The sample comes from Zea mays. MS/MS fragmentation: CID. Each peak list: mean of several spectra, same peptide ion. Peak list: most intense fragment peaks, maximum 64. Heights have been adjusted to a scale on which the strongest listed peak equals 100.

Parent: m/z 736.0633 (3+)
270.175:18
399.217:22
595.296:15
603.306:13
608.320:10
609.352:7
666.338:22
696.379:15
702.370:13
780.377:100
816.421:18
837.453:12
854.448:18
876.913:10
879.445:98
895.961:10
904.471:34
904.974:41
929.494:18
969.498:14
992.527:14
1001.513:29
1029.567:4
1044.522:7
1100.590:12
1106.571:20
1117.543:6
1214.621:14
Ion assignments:
- y(5), 595.296
- y(6), 666.338
- y(7), 780.377
- y(8), 879.445
- y(9), 992.527
- y(10), 1106.571
- y(17)++, 904.471
- b(3), 270.175
- b(4), 399.217
- b(6), 609.352
- b(7), 696.379
- b(9), 854.448
- b(10), 1001.513
- b(11), 1100.590
- b(12), 1214.621
- y(17)-NH3++, 895.961
- int. PISSAF, 603.306
- y(17)++ M+1, 904.974
Possible peptides:
1. GIVEPISSAFVNIVNADYVAK (prob. 0.99)
Mods: none | Monoisotopic mass: 2205.1681 Da | Bond coverage: 12 of 20 | Stretches of unproven order: G1-V3, P5-I6, S8-A9, D17-K21